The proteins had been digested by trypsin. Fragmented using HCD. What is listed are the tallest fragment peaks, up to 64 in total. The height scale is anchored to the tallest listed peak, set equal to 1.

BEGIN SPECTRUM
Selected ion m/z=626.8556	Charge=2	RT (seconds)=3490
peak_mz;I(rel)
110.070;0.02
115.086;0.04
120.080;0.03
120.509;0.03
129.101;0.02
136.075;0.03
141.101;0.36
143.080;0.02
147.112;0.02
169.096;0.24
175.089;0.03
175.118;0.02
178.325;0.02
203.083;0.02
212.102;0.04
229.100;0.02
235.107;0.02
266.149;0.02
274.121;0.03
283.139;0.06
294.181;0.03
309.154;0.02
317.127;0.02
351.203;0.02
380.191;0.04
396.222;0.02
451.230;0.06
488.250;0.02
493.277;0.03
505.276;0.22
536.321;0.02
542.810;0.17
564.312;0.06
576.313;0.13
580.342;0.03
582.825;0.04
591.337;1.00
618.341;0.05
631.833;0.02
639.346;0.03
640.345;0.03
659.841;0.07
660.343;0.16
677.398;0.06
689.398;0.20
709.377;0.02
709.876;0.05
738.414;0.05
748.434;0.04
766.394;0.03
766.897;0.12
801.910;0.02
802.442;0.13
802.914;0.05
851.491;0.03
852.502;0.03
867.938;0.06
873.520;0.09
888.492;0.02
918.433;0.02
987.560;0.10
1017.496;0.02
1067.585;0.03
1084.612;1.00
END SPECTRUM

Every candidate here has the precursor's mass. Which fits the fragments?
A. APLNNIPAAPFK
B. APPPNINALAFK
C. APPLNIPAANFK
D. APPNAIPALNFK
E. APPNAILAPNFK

APPNAILAPNFK (E).

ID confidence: very strong
Assigned peaks: 120.080 [F immonium], 129.101 [y1-H2O+], 141.101 [a2+], 147.112 [y1+], 169.096 [b2+], 212.102 [int PN], 266.149 [b3+], 283.139 [int PNA], 294.181 [y2+], 309.154 [int PPN], 380.191 [b4+], 396.222 [int PNAI], 451.230 [b5+], 488.250 [y4-NH3+], 493.277 [int PPNAI], 505.276 [y4+], 536.321 [a6+], 542.810 [y10++], 564.312 [b6+], 576.313 [y5+], 580.342 [int PNAILA], 582.825 [y11-NH3++], 591.337 [y11++], 618.341 [precursor-NH3++], 677.398 [b7+], 689.398 [y6+], 748.434 [b8+], 873.520 [y8+], 987.560 [y9+], 1067.585 [y10-NH3+], 1084.612 [y10+]